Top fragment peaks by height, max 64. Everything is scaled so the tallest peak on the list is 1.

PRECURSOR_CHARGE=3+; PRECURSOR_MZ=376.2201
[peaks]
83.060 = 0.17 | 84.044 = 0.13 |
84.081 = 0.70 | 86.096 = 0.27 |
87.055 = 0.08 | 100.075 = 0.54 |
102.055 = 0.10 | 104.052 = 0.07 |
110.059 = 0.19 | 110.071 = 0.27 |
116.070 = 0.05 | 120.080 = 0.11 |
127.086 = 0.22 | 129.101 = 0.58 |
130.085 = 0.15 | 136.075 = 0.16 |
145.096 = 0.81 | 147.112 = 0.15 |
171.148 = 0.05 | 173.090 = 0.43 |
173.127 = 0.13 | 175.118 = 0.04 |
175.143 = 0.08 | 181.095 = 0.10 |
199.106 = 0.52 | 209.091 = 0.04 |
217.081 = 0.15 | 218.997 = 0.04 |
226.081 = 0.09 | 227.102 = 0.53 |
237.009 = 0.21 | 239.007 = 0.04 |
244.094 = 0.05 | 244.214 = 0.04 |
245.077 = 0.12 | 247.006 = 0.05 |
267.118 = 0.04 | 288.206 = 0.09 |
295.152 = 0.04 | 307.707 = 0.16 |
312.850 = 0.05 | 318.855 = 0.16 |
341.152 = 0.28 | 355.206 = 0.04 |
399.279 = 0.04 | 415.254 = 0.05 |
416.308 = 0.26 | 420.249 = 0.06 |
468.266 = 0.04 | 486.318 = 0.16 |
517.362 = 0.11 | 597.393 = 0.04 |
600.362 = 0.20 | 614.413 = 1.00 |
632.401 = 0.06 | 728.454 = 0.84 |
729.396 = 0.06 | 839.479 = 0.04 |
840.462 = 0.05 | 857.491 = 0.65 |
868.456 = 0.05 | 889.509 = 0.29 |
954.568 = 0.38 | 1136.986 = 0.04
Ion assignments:
147.112: y1 +K
416.308: y3 +IR
517.362: y4 +T
614.413: y5 +P
307.707: y5 2+
728.454: y6 +N
857.491: y7 +E
954.568: y8 +P
318.855: y8 3+
173.090: b2 +AT
129.101: y1-H2O
130.085: y1-NH3
399.279: y3-NH3
597.393: y5-NH3
839.479: y7-H2O
840.462: y7-NH3
420.249: y7-H2O 2+
145.096: a2
227.102: internal-PE
244.094: internal-EN
341.152: internal-PEN
84.044: immonium E-H2O
84.081: immonium K-NH3
86.096: immonium L/I
87.055: immonium N
102.055: immonium E
Peptide: ATPENPTIRK [almost certain]
Mass error: +21.5 ppm; From protein: DnaJ homolog subfamily C member 13 (DNAJC13, O75165); Organism: Homo sapiens

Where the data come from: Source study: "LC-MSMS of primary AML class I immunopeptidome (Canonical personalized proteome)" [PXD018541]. Taxon: Homo sapiens. The study sought tumor-specific antigens for an anti-leukemia vaccine by deep profiling of MHC class I-presented peptides from primary acute myeloid leukemia samples of 19 patients. Immunopeptidomes were searched against personalized canonical proteomes derived from each patient's RNA sequencing. One patient sample was expanded as a xenograft tumor in immunodeficient mice. Sample details: material: leukemic blasts; clinical group: acute myeloid leukemia; extract: MHC class I peptides. Enzyme: none (no digestion step). Instrument = Q Exactive HF.